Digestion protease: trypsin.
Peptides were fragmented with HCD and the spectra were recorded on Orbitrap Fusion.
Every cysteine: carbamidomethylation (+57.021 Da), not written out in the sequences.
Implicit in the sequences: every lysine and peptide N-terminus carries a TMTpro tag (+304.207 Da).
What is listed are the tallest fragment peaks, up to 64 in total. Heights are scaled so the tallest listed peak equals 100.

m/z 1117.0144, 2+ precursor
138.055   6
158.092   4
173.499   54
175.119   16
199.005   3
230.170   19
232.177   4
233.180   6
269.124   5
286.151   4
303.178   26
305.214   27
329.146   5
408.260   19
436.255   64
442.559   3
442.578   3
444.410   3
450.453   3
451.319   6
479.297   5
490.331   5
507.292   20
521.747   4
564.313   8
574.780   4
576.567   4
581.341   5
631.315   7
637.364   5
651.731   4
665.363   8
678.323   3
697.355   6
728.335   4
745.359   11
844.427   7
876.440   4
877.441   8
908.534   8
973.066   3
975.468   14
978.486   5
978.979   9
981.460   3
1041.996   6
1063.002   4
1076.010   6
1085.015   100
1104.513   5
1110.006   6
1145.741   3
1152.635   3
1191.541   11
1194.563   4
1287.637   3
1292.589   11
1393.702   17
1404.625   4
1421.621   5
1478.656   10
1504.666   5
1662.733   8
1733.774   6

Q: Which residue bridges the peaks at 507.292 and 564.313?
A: gap=57.021; residue=glycine (G); residue mass=57.021

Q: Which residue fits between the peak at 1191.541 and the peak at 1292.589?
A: The spacing comes out at 101.048. That corresponds to threonine (T), residue mass 101.048.

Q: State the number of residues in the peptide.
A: Its length is 18 residues.

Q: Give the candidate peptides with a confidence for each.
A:
* MAGTM[+15.9949]ETSEMVNGAAEQR, 99%

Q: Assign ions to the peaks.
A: [(175.12, "y1"), (303.18, "y2"), (631.32, "y6"), (745.36, "y7"), (844.43, "y8"), (975.47, "y9"), (1104.51, "y10"), (1191.54, "y11"), (1292.59, "y12"), (1421.62, "y13"), (436.26, "b1"), (507.29, "b2"), (564.31, "b3"), (665.36, "b4"), (158.09, "y1-NH3"), (286.15, "y2-NH3"), (728.34, "y7-NH3"), (1504.67, "y14-CH4SO"), (1662.73, "y16-CH4SO"), (1733.77, "y17-CH4SO"), (877.44, "b6-CH4SO"), (978.49, "b7-CH4SO"), (1194.56, "b9-CH4SO"), (408.26, "a1"), (479.30, "a2"), (637.36, "a4"), (1085.02, "prec-CH4SO++"), (329.15, "internal AEQ"), (305.21, "whole tag")]

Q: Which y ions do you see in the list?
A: y1, y2, y6, y7, y8, y9, y10, y11, y12 and y13.

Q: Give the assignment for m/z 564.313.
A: Assignment for m/z 564.313: b3, i.e. the first 3 residues (MAG), charge 1+.

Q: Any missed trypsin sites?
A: Missed cleavages: none.

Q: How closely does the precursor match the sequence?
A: Expected m/z 1117.0145; deviation -0.1 ppm.